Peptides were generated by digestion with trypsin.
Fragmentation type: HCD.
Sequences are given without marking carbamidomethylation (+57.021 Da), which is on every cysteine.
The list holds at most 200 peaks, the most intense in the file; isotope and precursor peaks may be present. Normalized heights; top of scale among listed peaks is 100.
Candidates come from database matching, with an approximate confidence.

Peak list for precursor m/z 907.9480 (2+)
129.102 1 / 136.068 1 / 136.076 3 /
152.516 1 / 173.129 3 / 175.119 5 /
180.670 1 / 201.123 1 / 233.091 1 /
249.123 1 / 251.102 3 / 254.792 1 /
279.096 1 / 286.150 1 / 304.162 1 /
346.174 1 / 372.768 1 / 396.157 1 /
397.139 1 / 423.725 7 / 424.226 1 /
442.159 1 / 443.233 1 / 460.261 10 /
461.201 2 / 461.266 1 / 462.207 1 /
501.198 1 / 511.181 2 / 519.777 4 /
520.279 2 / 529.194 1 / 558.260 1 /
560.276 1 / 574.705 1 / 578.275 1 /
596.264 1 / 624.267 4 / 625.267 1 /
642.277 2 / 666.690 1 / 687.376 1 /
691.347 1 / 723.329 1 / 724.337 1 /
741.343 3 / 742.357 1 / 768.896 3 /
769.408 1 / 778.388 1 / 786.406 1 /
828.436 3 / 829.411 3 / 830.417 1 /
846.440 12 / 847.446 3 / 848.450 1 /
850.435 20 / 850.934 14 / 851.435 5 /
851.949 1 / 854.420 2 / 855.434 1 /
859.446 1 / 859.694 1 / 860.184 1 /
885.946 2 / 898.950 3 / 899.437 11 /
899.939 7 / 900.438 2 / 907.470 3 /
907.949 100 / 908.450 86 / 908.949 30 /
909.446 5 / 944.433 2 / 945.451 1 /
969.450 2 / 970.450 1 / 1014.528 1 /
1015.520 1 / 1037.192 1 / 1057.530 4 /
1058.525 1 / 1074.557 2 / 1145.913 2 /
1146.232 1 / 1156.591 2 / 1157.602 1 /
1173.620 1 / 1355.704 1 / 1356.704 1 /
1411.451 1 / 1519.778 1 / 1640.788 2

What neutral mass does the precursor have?
That works out to 1813.881 Da: (m/z − 1.00728) × 2.

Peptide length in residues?
Residues: 15.

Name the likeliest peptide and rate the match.
N[Deamidated]YYSLVLDSALDRER
Match probability: 0.99

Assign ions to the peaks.
136.076: Y immonium, 173.129: int(SL-CO), 175.119: y1, 201.123: int(SL), 251.102: a2, 279.096: b2, 286.150: y2-H2O, 304.162: y2, 423.725: y7^2, 424.226: y7^2 M+1, 442.159: b3, 443.233: y3-NH3, 460.261: y3, 461.266: y3 M+1, 501.198: a4, 511.181: b4-H2O, 529.194: b4, 558.260: y4-NH3, 624.267: b5-H2O, 625.267: b5-H2O M+1, 642.277: b5, 687.376: y12^2, 723.329: b6-H2O, 724.337: b6-H2O M+1, 741.343: b6, 768.896: y13^2, 828.436: y7-H2O, 829.411: y7-NH3, 830.417: y7-NH3 M+1, 846.440: y7, 847.446: y7 M+1, 848.450: y7 M+2, 850.435: y14^2, 850.934: y14^2 M+1, 851.435: y14^2 M+2, 854.420: b7, 898.950: precursor-H2O^2, 899.437: precursor-NH3^2, 899.939: precursor-NH3^2 M+1, 900.438: precursor-NH3^2 M+2, 907.949: precursor^2, 908.450: precursor^2 M+1, 908.949: precursor^2 M+2, 909.446: precursor^2 M+3, 944.433: y8-NH3, 969.450: b8, 970.450: b8 M+1, 1057.530: y9-NH3, 1058.525: y9-NH3 M+1, 1074.557: y9, 1156.591: y10-NH3, 1157.602: y10-NH3 M+1, 1173.620: y10, 1356.704: y12-NH3, 1519.778: y13-NH3, 1640.788: b14

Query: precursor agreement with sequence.
Error -1.8 ppm vs. calculated m/z 907.9496.

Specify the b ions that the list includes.
b2, b3, b4, b5, b6, b7, b8 and b14.

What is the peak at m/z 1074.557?
Ion y9 is the peak at m/z 1074.557: the last 9 residues (LDSALDRER), charge 1+.